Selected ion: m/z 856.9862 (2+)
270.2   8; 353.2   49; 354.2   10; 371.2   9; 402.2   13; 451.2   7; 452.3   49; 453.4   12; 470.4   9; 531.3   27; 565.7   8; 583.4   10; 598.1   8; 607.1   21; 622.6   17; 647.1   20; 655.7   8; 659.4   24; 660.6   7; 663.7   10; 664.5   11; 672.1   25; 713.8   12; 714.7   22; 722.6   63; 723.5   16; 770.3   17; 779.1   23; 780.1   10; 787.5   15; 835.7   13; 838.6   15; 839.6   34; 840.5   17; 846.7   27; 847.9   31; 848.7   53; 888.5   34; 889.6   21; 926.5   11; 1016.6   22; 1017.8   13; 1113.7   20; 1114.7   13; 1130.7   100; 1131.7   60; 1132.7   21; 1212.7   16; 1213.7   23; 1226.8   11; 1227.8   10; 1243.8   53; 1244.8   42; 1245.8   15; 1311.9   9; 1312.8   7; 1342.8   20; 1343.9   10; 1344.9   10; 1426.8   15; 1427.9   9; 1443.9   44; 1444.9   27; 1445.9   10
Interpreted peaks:
m/z 402.2: y(3) +NLR
m/z 531.3: y(4) +E
m/z 659.4: y(5) +K
m/z 787.5: y(6) +Q
m/z 888.5: y(7) +T
m/z 1016.6: y(8) +Q
m/z 1130.7: y(9) +N
m/z 1243.8: y(10) +I
m/z 622.6: y(10)++
m/z 1342.8: y(11) +V
m/z 672.1: y(11)++
m/z 1443.9: y(12) +T
m/z 722.6: y(12)++
m/z 779.1: y(13)++ +L
m/z 270.2: b(2) +[+57.0215]-VL
m/z 371.2: b(3) +T
m/z 470.4: b(4) +V
m/z 583.4: b(5) +I
m/z 926.5: b(8) +NQT
m/z 1311.9: b(11) +QKE
m/z 1426.8: y(12)-NH3
m/z 353.2: b(3)-H2O
m/z 452.3: b(4)-H2O
m/z 847.9: p-H2O++
m/z 354.2: b(3)-H2O isotope
m/z 453.4: b(4)-H2O isotope
m/z 889.6: y(7) isotope
m/z 1017.8: y(8) isotope
m/z 1131.7: y(9) isotope
m/z 1244.8: y(10) isotope
m/z 1312.8: b(11) isotope
m/z 1343.9: y(11) isotope
m/z 1427.9: y(12)-NH3 isotope
m/z 1444.9: y(12) isotope
Top hit: [+57.0215]-VLTVINQTQKENLR
Match probability: 85%
Mods: carbamidomethylation on the N-terminus | Error: -0.1 ppm | Bond coverage: 11 of 13 | Order not fixed by the main ion series: N12-R14

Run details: Organisms in this study: Homo sapiens and Mus musculus. Sample details: method: CID, ion trap MS/MS peak list (MaxQuant). Cleavage enzyme: trypsin. MS2 resolution: low (0.5 m/z tolerance).